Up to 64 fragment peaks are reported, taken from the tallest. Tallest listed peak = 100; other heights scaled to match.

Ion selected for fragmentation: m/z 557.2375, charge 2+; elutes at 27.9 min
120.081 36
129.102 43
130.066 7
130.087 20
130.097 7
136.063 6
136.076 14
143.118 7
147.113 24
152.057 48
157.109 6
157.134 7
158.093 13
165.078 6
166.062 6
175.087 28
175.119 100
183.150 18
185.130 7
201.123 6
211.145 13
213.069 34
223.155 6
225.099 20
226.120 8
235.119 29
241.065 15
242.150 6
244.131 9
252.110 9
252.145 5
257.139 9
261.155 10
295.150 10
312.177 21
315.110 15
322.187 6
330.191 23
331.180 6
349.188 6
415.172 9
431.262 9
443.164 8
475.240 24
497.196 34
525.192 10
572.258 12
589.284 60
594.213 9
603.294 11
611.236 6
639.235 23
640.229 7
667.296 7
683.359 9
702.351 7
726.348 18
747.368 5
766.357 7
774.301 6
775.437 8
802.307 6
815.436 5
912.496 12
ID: C[Pyro-carbamidomethyl]PFHNYHR, 0.75
Measured neutral mass: 1112.460 Da
Ions assigned: {"immonium F": 120.08, "immonium Y": 136.08, "y1-18": 157.11, "y1-17": 158.09, "y1": 175.12, "a2": 213.07, "b2": 241.07, "HN internal": 252.11, "y4^2": 295.15, "y2": 312.18, "HNY internal": 415.17, "y3": 475.24, "a4": 497.20, "b4": 525.19, "y4-17": 572.26, "y4": 589.28, "a5": 611.24, "b5": 639.24, "y5": 726.35, "a6": 774.30, "b6": 802.31}

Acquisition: Organisms in this study: Candida albicans and Proteus mirabilis HI4320. The sample: strain: HI4320; medium: KBM cell culture medium; treatment: none (unconditioned medium); time: 5 h. Proteins were subjected to digestion with trypsin. Analysis was carried out on Q Exactive HF.